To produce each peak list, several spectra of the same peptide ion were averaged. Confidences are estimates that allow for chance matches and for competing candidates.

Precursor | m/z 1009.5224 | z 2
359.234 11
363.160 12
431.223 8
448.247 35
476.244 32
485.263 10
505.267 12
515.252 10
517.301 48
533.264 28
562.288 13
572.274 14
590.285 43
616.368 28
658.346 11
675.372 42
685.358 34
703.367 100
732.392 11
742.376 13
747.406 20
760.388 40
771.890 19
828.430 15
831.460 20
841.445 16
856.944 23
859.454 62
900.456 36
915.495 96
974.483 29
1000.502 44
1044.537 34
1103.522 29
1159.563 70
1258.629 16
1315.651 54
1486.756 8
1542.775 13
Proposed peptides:
1) AFSGLGGLGVDEPAMVSALAR (99%)
Elemental formula: C88H144N24O28S; Residues the ladder does not order: A1-F2, P13-A14, S17-A18, L19-R21
Interpreted peaks: [(703.367, "b8+"), (915.495, "y9+"), (1159.563, "y11+"), (859.454, "b10+"), (1315.651, "y13+"), (517.301, "y5+"), (1000.502, "parent-H2O++"), (590.285, "b7+"), (675.372, "a8+"), (760.388, "b9+"), (900.456, "y19++"), (448.247, "a5+"), (1044.537, "y10+"), (685.358, "b8-H2O+"), (476.244, "b5+"), (1103.522, "b12+"), (974.483, "b11+"), (616.368, "y6+"), (533.264, "b6+"), (856.944, "y18++"), (747.406, "y7+"), (831.460, "a10+"), (771.890, "y16++"), (841.445, "b10-H2O+"), (1258.629, "y12+"), (828.430, "y17++"), (572.274, "b7-H2O+"), (1542.775, "y16+"), (562.288, "a7+"), (742.376, "b9-H2O+"), (363.160, "b4+"), (505.267, "a6+"), (359.234, "y3+"), (732.392, "a9+"), (515.252, "b6-H2O+")]

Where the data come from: The sample was prepared from Zea mays. Fragmentation = CID.